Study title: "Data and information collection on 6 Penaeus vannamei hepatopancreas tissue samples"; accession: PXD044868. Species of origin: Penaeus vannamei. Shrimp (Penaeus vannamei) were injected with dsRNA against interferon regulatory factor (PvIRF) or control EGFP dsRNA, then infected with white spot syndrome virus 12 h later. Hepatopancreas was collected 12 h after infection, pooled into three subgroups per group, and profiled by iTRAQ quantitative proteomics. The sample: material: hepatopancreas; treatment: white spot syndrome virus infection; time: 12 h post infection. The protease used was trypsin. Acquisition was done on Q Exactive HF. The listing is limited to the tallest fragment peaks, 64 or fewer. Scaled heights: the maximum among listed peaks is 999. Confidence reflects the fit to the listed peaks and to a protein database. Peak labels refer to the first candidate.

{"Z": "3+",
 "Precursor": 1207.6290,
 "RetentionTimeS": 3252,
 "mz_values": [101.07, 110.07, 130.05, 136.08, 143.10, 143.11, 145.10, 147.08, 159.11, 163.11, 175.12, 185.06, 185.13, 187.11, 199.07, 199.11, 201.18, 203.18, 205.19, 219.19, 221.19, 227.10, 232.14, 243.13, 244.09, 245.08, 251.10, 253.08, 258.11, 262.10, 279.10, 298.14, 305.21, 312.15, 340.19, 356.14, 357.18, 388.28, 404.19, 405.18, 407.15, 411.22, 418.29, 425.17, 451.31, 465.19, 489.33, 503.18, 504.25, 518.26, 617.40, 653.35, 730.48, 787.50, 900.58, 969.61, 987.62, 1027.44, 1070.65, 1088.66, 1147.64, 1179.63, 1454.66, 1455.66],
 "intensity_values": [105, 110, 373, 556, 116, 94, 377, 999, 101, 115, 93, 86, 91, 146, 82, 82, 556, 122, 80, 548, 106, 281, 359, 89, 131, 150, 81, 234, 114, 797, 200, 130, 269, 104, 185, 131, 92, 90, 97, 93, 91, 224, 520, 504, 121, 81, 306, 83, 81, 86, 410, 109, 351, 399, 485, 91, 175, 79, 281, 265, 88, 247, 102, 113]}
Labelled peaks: imm(Q) (101.07), y(1)-NH3 (130.05), imm(Y) (136.08), y(1) (147.08), internal-SV-CO (159.11), internal-LA (185.13), internal-SV (187.11), internal-TP (199.11), internal-PE (227.10), internal-EL (243.13), y(2)-H2O (244.09), y(2)-NH3 (245.08), internal-YD-CO (251.10), y(2) (262.10), internal-YD (279.10), internal-PEL (340.19), internal-PEE (356.14), y(3)-H2O (407.15), internal-PELA (411.22), b(1) (418.29), y(3) (425.17), internal-SVYD (465.19), b(2) (489.33), internal-PEEM[Oxidation] (503.18), b(3) (617.40), internal-PELALE (653.35), b(4) (730.48), b(5) (787.50), b(6) (900.58), b(7)-H2O (969.61), b(7) (987.62), b(8)-H2O (1070.65), b(8) (1088.66), b(16)²⁺ (1179.63)
Likeliest peptide: [iTRAQ8plex]-LAQLGISTPEEM[Oxidation]GYDK[iTRAQ8plex]PELALESVYDQ 75%; [iTRAQ8plex]-LAQLGISTP[Oxidation]EEMGYDK[iTRAQ8plex]PELALESVYDQ 10%; other 15%
The doubt is over which residue is modified.
Measured neutral mass: 3619.865 Da